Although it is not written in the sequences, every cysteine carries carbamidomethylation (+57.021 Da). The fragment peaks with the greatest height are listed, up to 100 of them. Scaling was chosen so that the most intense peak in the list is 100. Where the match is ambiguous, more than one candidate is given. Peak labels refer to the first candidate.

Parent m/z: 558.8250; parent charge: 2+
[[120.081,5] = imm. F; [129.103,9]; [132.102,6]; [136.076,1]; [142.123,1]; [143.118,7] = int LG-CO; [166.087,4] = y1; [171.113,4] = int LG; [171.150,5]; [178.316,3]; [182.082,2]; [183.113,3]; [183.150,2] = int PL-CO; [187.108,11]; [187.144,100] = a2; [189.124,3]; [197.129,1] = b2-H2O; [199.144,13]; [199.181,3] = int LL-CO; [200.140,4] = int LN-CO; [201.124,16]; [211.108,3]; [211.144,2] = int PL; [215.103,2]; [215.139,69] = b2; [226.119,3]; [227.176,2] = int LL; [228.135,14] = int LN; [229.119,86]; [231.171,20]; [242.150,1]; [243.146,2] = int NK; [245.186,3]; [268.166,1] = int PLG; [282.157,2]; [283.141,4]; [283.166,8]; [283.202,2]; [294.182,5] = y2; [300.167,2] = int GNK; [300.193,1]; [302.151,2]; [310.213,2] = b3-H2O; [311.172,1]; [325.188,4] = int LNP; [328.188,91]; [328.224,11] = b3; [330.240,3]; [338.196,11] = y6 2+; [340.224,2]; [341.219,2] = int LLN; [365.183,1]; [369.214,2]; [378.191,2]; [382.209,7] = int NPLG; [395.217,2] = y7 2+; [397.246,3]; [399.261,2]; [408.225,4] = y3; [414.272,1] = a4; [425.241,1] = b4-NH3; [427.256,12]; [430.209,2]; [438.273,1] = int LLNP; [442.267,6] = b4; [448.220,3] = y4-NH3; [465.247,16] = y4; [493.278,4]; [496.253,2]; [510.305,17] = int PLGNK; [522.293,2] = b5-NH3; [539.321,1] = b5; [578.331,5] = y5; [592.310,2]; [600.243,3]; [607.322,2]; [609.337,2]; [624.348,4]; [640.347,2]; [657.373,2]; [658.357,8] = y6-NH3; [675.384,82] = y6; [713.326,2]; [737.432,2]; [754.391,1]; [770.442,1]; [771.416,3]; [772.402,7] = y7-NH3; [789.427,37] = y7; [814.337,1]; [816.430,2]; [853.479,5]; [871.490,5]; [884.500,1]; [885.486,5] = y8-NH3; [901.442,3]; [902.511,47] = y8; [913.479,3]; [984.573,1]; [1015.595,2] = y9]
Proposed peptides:
* TLLNPLGNKF (99%)
Modifications: none
Chemical formula: C52H85N13O14
Theoretical neutral mass: 1115.6339 Da
Explained intensity: 57%
Bond coverage: 9 of 9
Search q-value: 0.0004
Protein: Protocadherin Fat 4 (FAT4, Q6V0I7)
Residues: 2088-2097
Protein's organism: Homo sapiens

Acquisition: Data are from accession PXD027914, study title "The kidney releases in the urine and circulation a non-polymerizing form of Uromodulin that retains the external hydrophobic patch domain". Origin (species): Homo sapiens. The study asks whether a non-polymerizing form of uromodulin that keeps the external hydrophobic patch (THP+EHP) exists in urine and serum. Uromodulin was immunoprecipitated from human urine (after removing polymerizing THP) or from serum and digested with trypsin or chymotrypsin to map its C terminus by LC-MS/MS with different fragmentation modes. Sample details: method: Orbitrap Fusion Lumos, chymotrypsin digest, EThcD. Enzyme used for proteolysis: chymotrypsin. The data were collected using HCD fragmentation.